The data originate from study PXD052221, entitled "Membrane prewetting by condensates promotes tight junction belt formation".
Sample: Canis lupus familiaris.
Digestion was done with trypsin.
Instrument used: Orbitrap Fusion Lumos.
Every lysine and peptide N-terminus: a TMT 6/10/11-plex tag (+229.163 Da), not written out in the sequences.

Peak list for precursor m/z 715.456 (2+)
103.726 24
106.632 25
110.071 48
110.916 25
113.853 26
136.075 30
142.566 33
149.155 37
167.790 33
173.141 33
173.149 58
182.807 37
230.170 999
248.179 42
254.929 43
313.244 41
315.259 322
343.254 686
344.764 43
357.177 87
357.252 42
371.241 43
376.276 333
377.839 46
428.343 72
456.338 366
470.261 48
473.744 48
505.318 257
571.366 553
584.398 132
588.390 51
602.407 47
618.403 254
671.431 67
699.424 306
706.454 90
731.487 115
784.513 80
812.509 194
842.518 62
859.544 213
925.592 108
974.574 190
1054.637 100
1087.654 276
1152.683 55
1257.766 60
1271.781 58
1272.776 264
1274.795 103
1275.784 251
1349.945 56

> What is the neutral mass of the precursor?
By the relation M = (m/z − 1.00728) × 2, M is 1428.897 Da.

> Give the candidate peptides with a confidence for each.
{"IIDQIIEK": "99%"}

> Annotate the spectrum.
230.170 tag ion, 343.254 b1, 571.366 b3, 456.338 b2, 376.276 y1, 315.259 a1, 699.424 b4, 1087.654 y7, 505.318 y2, 618.403 y3, 859.544 y5, 812.509 b5, 974.574 y6, 731.487 y4, 925.592 b6, 1054.637 b7, 706.454 precursor-H2O^2, 357.177 internal-IDQ, 784.513 a5, 428.343 a2, 671.431 a4, 842.518 y5-NH3, 470.261 internal-IDQI